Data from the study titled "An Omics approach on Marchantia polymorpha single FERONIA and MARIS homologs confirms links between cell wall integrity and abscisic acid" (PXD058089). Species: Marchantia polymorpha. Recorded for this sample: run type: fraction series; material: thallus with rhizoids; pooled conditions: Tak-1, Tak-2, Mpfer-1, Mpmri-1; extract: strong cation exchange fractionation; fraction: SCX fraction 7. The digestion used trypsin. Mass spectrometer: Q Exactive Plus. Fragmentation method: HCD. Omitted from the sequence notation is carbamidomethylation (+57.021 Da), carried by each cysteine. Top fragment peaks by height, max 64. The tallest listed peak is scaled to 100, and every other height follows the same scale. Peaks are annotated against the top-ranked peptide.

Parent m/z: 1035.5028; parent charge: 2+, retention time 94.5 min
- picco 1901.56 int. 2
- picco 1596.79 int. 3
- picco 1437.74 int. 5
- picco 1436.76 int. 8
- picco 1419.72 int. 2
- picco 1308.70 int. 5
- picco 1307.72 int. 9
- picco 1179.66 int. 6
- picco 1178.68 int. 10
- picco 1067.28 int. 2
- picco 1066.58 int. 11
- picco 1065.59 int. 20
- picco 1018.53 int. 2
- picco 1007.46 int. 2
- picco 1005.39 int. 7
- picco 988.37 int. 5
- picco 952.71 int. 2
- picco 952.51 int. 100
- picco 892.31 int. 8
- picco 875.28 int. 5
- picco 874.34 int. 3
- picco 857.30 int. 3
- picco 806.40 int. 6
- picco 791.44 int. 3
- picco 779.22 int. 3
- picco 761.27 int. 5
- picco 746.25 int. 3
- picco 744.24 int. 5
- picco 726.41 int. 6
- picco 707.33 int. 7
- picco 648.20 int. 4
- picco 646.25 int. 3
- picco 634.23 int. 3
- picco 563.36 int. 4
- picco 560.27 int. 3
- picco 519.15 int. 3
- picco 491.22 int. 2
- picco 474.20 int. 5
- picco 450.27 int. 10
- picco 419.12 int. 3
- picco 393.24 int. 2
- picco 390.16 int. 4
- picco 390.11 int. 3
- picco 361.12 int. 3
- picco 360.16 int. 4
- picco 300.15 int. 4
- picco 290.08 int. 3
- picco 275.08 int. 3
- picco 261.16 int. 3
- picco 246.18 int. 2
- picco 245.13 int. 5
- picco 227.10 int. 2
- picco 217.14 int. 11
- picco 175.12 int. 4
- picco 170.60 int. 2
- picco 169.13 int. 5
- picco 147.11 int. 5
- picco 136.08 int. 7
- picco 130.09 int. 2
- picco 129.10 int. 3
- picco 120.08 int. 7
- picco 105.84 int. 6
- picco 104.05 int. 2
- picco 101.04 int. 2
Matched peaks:
ion	m/z
y1	147.11
y2	246.18
y3	393.24
y4	450.27
y5	563.36
y6	726.41
y8	952.51
y9	1065.59
y10	1178.68
y11	1307.72
y12	1436.76
y13	1596.79
b2	245.13
b3	360.16
b4	474.20
b5	634.23
b7	892.31
b8	1005.39
y1-H2O	129.10
y1-NH3	130.09
y12-NH3	1419.72
b6-NH3	746.25
b7-NH3	875.28
b8-NH3	988.37
a2	217.14
internal PE	227.10
internal NC	275.08
internal CE	290.08
internal MDN	361.12
internal DNC	390.11
internal PEY	390.16
internal DNCE	519.15
internal PEYLG	560.27
internal PEYLGF	707.33
M immonium	104.05
F immonium	120.08
Y immonium	136.08
Possible identities:
  IMDNCEELIPEYLGFVK, probability 99%
Mods: only the fixed ones
Mass error: +2.9 ppm
Explained intensity: 74%
Backbone bonds with an ion: 14 of 16
From protein: Histidine kinase/HSP90-like ATPase domain-containing protein (AXG93_4689s1050, A0A176WK91)
Residues: 345-361
Organism: Marchantia polymorpha
Cleavage: one end was not made by the enzyme